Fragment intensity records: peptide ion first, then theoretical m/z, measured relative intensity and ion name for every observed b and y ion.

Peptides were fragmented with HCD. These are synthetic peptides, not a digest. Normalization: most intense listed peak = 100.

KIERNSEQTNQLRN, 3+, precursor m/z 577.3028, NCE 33
133.061,4 y1
242.186,4 b2
264.169,1 b4++
289.162,11 y2
321.190,1 b5++
322.677,3 y5++
364.706,3 b6++
371.229,1 b3
373.201,3 y6++
402.246,20 y3
429.227,20 b7++
437.230,3 y7++
493.257,27 b8++
530.305,26 y4
543.781,13 b9++
545.268,1 y9++
600.802,11 b10++
641.373,1 b5
644.347,39 y5
664.831,7 b11++
680.340,10 y11++
721.373,3 b12++
744.861,86 y12++
799.424,1 b13++
801.403,100 y13++
857.448,18 b7
873.454,15 y7
985.506,4 b8
1002.496,2 y8
1200.597,2 b10
1203.571,1 y10

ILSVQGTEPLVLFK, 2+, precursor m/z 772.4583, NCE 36
147.113,25 y1
227.175,99 b2
294.181,49 y2
314.207,57 b3
407.265,58 y3
413.276,2 b4
506.334,33 y4
619.418,4 y5
699.404,2 b7
716.471,100 y6
845.513,11 y7
925.499,1 b9
946.561,11 y8
1003.582,55 y9
1038.583,1 b10
1131.641,16 y10
1230.709,7 y11
1317.741,14 y12
1430.825,1 y13

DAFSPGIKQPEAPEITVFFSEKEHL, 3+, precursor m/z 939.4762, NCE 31
132.102,4 y1
187.071,23 b2
269.161,35 y2
334.140,62 b3
398.203,12 y3
421.172,54 b4
445.224,9 y7++
518.759,20 y8++
526.298,20 y4
568.293,22 y9++
575.246,11 b6
618.817,10 y10++
655.341,13 y5
675.359,7 y11++
688.330,17 b7
734.359,22 b14++
742.373,43 y6
788.406,49 y13++
790.901,6 b15++
816.425,11 b8
823.925,17 y14++
841.425,16 b16++
889.441,68 y7
890.959,7 b17++
936.973,16 y16++
944.484,35 b9
1036.510,100 y8
1065.049,13 y18++
1135.578,31 y9
1150.102,6 y20++
1170.579,18 b11
1198.628,27 y21++
1236.626,49 y10
1241.616,50 b12
1242.145,9 y22++
1349.710,7 y11

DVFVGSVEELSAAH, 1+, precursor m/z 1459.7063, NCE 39
156.077,100 y1
215.103,69 b2
227.114,40 y2
298.151,11 y3
362.171,74 b3
385.183,20 y4
461.239,15 b4
498.267,5 y5
518.261,10 b5
605.293,8 b6

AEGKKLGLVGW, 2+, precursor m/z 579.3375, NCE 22
201.087,23 b2
205.097,27 y1
258.108,4 b3
262.119,40 y2
361.187,11 y3
448.782,41 b9++
477.293,27 b10++
479.298,100 y9++
514.298,7 b5
531.293,6 y5
543.819,11 y10++
627.382,9 b6
644.377,4 y6
684.404,4 b7
772.472,18 y7
797.488,17 b8
896.556,42 b9
953.578,13 b10
957.588,22 y9

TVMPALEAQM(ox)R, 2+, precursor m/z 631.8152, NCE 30
175.119,3 y1
201.123,85 b2
322.154,1 y2
332.164,7 b3
450.213,4 y3
466.237,100 y8++
500.254,1 b5
521.250,13 y4
531.757,38 y9++
650.293,26 y5
763.377,25 y6
834.414,21 y7
931.467,95 y8
1062.507,19 y9

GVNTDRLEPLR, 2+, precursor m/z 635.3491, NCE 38
157.097,19 b2
175.119,100 y1
271.140,8 b3
288.203,3 y2
372.188,3 b4
385.256,80 y3
392.245,58 y6++
443.225,1 b8++
449.759,3 y7++
487.215,3 b5
491.751,3 b9++
500.283,4 y8++
514.298,17 y4
557.304,5 y9++
606.838,1 y10++
627.382,25 y5
643.316,15 b6
756.400,5 b7
885.442,46 b8
1095.579,10 b10
1113.601,6 y9